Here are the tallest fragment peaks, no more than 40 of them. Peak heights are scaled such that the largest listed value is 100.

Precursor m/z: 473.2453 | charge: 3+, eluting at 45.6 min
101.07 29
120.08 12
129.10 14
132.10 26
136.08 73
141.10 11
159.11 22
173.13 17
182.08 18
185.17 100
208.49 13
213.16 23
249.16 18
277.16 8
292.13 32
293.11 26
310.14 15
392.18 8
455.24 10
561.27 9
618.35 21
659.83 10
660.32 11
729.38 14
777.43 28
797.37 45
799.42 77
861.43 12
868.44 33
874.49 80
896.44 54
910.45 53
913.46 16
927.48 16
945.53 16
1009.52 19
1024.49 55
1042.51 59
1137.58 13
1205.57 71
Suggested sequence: VLYDQPRHVQY (confident, 99%)
PTMs: none; Formula: C65H96N18O18; Share of listed intensity explained: 62%; Source protein: Mediator of RNA polymerase II transcription subunit 12 (MED12, Q93074); Taxon: Homo sapiens; Residues whose order the peaks leave open: P6-H8
Annotated peaks: {"101.07": "immonium Q", "136.08": "immonium Y", "182.08": "y1", "185.17": "a2", "213.16": "b2", "249.16": "int. LY-CO", "277.16": "int. LY", "292.13": "y2-H2O", "293.11": "y2-NH3", "310.14": "y2", "392.18": "y3-NH3", "618.35": "int. PRHVQ", "659.83": "y10++", "799.42": "y6", "910.45": "y7-NH3", "927.48": "y7", "1009.52": "b8", "1024.49": "y8-H2O", "1042.51": "y8", "1205.57": "y9"}

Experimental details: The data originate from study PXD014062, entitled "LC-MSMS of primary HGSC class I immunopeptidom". The sample originates from Homo sapiens. Experimental condition: material: ovarian tumor tissue; clinical group: high-grade serous ovarian carcinoma; extract: MHC class I immunoprecipitated peptides (W6/32). Take into account that no protease digestion was applied to these peptides. MS/MS acquired on Q Exactive HF.